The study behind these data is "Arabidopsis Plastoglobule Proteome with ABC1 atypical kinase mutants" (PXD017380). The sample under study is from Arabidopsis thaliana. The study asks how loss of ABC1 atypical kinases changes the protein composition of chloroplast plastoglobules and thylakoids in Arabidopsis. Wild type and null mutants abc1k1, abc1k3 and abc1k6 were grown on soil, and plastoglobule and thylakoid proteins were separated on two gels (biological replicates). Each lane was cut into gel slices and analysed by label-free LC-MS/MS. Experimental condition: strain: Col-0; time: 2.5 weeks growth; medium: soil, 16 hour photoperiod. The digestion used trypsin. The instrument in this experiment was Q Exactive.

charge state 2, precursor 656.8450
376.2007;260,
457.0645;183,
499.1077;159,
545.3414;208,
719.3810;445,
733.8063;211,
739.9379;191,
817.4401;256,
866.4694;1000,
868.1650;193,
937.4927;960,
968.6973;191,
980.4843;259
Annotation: 866.47 = y7; 937.49 = y8; 719.38 = y6; 545.34 = y5
Putative IDs:
1) FDLAFC[Propionamide]GSLLR (0.40)
2) something unlisted (0.60)